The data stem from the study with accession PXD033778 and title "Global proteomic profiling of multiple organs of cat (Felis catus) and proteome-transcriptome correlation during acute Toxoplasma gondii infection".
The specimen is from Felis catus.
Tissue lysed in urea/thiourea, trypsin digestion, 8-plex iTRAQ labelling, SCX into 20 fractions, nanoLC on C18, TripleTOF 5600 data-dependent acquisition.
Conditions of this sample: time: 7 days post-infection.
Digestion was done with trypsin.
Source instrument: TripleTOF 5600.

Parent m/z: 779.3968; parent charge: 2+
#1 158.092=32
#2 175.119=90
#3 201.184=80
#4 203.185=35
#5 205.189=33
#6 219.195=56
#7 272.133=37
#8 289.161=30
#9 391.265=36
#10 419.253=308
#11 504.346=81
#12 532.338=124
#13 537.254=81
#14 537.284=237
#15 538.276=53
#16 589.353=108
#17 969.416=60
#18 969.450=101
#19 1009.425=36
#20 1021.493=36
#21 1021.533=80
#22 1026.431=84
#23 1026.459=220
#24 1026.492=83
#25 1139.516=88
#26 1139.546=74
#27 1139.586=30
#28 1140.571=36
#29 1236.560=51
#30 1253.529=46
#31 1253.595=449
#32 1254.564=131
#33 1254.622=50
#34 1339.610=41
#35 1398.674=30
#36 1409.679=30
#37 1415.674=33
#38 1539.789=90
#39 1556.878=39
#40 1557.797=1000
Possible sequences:
  [+304.2054]-NLGPYGDTFNR | 99%
PTMs: an iTRAQ 8-plex tag on the N-terminus
Elemental formula: C62[13C]7H104N19[15N]O21
Precursor mass error: -6.4 ppm
Cleavages seen: 6 of 10
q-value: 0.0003
Measured neutral mass: 1556.779 Da
Order taken from the database: P4-D7, T8-F9
Fragment matches:
1557.797 → parent
419.253 → b1
537.284 → y4
1026.459 → y9
532.338 → b2
589.353 → b3
969.450 → y8
175.119 → y1
504.346 → a2
1021.533 → b7
1139.546 → y10
272.133 → y2-17
391.265 → a1
1009.425 → y9-17
158.092 → y1-17
289.161 → y2